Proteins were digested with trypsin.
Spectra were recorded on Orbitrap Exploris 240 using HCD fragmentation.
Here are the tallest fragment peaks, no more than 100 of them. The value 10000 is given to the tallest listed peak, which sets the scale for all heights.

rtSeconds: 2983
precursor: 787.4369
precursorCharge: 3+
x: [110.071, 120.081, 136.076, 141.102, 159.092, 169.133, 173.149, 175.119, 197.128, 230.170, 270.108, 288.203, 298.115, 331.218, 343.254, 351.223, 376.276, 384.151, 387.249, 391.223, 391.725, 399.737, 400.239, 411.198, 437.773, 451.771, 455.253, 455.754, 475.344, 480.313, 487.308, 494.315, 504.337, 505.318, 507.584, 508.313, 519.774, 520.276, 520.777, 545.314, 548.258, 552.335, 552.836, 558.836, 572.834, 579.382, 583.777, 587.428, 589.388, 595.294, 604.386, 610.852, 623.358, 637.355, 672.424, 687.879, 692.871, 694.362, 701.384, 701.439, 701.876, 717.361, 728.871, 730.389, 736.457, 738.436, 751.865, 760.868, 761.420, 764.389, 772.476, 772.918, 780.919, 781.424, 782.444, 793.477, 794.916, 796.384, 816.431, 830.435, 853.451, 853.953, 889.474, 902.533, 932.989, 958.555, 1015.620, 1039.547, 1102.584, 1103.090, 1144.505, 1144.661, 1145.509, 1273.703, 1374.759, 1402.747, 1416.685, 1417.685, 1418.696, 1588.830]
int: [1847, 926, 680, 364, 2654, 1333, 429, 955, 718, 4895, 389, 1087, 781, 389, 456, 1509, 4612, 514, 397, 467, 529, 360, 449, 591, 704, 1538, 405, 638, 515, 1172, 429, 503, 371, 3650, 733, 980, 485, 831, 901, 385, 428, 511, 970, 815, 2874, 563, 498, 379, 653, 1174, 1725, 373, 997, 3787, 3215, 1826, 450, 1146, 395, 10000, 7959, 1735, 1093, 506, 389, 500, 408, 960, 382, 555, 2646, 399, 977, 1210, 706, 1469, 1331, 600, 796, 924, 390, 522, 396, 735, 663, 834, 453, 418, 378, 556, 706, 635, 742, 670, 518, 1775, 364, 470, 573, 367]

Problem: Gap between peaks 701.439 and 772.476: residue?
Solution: The observed gap, 71.037, agrees with the residue mass of alanine (A), 71.037.

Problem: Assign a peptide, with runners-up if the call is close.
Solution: [+229.1629]-K[+229.1629]GEELEEEWAPVEK[+229.1629]
Probability correct: 99%

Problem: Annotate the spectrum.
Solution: 376.276 (y1), 505.318 (y2), 604.386 (y3), 701.439 (y4), 351.223 (y4²⁺), 772.476 (y5), 958.555 (y6), 587.428 (b1), 387.249 (b3²⁺), 902.533 (b4), 451.771 (b4²⁺), 1015.620 (b5), 508.313 (b5²⁺), 1144.661 (b6), 572.834 (b6²⁺), 1273.703 (b7), 637.355 (b7²⁺), 1402.747 (b8), 701.876 (b8²⁺), 1588.830 (b9), 794.916 (b9²⁺), 830.435 (b10²⁺), 487.308 (y2-H2O), 692.871 (b8-H2O²⁺), 1374.759 (a8), 169.133 (int(PV-CO)), 197.128 (int(PV)), 159.092 (imm(W)), 230.170 (intact tag)